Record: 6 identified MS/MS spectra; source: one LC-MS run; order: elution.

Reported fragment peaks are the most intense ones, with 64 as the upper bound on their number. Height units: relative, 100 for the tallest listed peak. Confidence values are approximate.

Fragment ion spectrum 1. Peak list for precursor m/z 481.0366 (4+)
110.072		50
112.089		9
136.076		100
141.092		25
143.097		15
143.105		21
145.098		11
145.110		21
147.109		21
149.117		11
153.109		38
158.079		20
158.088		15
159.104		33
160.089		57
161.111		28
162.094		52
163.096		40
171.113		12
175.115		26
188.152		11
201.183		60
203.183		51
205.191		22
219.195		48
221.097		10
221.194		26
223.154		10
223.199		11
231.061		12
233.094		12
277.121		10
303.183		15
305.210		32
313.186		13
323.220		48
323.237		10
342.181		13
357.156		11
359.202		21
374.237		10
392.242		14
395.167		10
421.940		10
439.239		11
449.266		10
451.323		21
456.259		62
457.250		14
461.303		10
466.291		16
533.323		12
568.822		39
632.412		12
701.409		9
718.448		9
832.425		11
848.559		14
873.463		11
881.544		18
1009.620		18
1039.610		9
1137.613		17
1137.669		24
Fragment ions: {"359.202": "y3", "456.259": "y4", "392.242": "b1", "449.266": "b2", "1009.620": "b4", "342.181": "y3-NH3", "305.210": "cleaved tag"}
Peptide: (itraq8)-SGK(itraq8)QEITLPPSR
Certainty: 0.90
Molecular formula: C70[13C]14H145N23[15N]2O25
Precursor error: -4.2 ppm
Matched intensity: 12%
Precursor neutral mass: 1920.117 Da
Stretches of unproven order: K3-Q4, E5-L8, P10-R12

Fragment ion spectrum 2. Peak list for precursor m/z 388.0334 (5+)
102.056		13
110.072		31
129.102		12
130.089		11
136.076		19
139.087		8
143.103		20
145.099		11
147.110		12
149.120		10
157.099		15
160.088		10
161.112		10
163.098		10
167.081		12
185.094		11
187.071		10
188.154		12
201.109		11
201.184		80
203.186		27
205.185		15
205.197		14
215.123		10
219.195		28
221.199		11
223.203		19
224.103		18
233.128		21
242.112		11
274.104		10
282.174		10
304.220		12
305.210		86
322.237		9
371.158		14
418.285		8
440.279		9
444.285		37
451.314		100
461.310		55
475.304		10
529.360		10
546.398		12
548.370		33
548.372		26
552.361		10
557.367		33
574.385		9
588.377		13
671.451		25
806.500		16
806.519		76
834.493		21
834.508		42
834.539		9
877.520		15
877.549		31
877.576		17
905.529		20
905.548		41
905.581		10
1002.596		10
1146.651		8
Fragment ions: {"451.314": "y1", "548.370": "y2", "461.310": "b1", "574.385": "b2", "671.451": "b3", "834.508": "b4", "905.548": "b5", "1002.596": "b6", "1146.651": "b8", "557.367": "b2-NH3", "546.398": "a2", "806.519": "a4", "877.549": "a5", "224.103": "int. PSG-H2O", "242.112": "int. PSG", "274.104": "int. SGE", "136.076": "immonium Y", "305.210": "cleaved tag"}
Peptide: (itraq8)-RIPYAPSGEIPK(itraq8)
Certainty: 0.99
Molecular formula: C75[13C]14H146N22[15N]2O23
Precursor error: -5.0 ppm
Matched intensity: 46%
Precursor neutral mass: 1935.131 Da
Stretches of unproven order: S7-G8, E9-I10

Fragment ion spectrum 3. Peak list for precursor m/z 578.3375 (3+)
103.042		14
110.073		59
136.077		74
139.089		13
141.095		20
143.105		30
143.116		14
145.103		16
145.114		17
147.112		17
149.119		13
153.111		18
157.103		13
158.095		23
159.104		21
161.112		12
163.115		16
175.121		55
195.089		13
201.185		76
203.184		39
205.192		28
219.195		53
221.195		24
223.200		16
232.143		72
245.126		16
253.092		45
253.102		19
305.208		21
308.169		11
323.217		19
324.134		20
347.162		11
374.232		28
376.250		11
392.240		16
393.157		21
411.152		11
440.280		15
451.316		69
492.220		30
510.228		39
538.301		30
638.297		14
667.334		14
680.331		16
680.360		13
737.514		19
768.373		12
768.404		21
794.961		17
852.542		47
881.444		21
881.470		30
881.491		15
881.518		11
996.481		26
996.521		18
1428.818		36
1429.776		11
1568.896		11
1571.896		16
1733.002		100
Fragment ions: {"175.121": "y1", "538.301": "y4", "667.334": "y5", "881.470": "y7", "996.481": "y8", "737.514": "b1", "852.542": "b2", "158.095": "y1-NH3", "245.126": "y2-NH3", "1733.002": "p", "136.077": "immonium Y"}
Peptide: (itraq8)-K(itraq8)DLTEYLSR
Certainty: 0.99
Molecular formula: C63[13C]14H129N19[15N]2O23
Precursor error: -4.3 ppm
Matched intensity: 26%
Precursor neutral mass: 1731.991 Da
Stretches of unproven order: L3-T4, Y6-S8

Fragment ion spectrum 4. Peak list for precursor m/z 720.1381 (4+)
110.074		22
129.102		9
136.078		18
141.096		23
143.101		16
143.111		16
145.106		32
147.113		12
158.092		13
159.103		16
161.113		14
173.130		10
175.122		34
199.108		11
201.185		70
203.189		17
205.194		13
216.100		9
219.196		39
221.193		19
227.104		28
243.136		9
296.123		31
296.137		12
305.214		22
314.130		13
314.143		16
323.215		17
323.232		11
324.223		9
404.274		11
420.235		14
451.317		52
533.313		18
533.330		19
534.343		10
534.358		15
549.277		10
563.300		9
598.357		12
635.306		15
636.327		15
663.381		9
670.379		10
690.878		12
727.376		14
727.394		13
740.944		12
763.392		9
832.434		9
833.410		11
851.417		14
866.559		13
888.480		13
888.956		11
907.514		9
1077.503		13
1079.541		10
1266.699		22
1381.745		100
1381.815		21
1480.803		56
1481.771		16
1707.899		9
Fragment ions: {"451.317": "y1", "598.357": "y2", "727.394": "y3", "866.559": "b2", "1266.699": "b6", "1381.745": "b7", "1480.803": "b8", "888.480": "b11-H2O++", "888.956": "b11-NH3++", "305.214": "cleaved tag"}
Peptide: (itraq8)-K(itraq8)EVEGDDVPESIMLEM(ox)K(itraq8)
Certainty: 0.90
Molecular formula: C103[13C]21H209N28[15N]3O41S2
Precursor error: -1.6 ppm
Matched intensity: 27%
Precursor neutral mass: 2876.523 Da
Stretches of unproven order: K1-E2, V3-D6, P9-L14

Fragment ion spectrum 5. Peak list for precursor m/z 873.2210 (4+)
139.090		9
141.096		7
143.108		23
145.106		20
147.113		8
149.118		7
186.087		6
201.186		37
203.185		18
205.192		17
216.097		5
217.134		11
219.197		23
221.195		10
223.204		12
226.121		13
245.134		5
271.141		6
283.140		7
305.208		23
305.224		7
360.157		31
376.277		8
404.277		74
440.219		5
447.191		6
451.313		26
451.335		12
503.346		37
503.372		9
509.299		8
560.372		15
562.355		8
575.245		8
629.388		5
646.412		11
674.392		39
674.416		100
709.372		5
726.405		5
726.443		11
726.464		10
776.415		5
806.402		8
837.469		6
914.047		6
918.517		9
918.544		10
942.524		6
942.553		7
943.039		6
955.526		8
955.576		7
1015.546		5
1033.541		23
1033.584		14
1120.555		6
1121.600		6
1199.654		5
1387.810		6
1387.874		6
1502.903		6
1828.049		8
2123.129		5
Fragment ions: {"451.313": "y1", "726.443": "y3", "1387.874": "y6", "1502.903": "y7", "914.047": "y10++", "942.553": "y11++", "1121.600": "y14++", "404.277": "b1", "503.346": "b2", "560.372": "b3", "674.416": "b4", "918.544": "b6", "562.355": "y2-NH3", "837.469": "y4-NH3", "2123.129": "y13-H2O", "1015.546": "b7-H2O", "271.141": "int. VGN", "283.140": "int. QGP", "360.157": "int. PFD", "447.191": "int. PFDS", "575.245": "int. PFDSQ"}
Peptide: (itraq8)-VVGNPFDSQTEQGPQVDK(itraq8)TQFQK(itraq8)
Certainty: 0.99
Molecular formula: C133[13C]21H245N40[15N]3O48
Precursor error: -3.4 ppm
Matched intensity: 44%
Precursor neutral mass: 3488.855 Da
Stretches of unproven order: P5-F6, D7-Q9, T10-Q12, P14-V16, K18-Q20, F21-Q22

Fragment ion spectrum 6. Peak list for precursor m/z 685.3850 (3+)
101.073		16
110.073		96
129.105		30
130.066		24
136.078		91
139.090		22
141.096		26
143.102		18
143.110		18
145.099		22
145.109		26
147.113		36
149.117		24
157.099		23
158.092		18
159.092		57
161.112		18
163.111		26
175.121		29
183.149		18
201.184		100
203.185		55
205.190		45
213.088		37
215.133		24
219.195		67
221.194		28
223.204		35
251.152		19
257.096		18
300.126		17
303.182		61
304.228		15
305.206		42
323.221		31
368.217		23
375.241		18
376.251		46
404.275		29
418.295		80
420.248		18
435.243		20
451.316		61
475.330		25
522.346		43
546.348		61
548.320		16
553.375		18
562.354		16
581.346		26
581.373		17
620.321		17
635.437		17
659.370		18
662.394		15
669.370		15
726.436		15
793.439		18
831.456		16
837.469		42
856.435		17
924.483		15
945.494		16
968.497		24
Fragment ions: {"451.316": "y1", "522.346": "y2", "635.437": "y3", "376.251": "b1", "546.348": "b3", "837.469": "b5", "968.497": "b6", "831.456": "y11-NH3++", "110.073": "immonium H", "136.078": "immonium Y", "159.092": "immonium W"}
Peptide: (itraq8)-AVAYQMWQHLAK(itraq8)
Certainty: 0.99
Molecular formula: C81[13C]14H148N24[15N]2O22S
Precursor error: -3.0 ppm
Matched intensity: 28%
Precursor neutral mass: 2053.133 Da
Stretches of unproven order: V2-A3, Y4-Q5, W7-H9

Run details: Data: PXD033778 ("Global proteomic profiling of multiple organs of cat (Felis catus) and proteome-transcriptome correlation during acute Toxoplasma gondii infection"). The biological source of the sample is Felis catus. Proteolytic enzyme: trypsin. Instrument: TripleTOF 5600.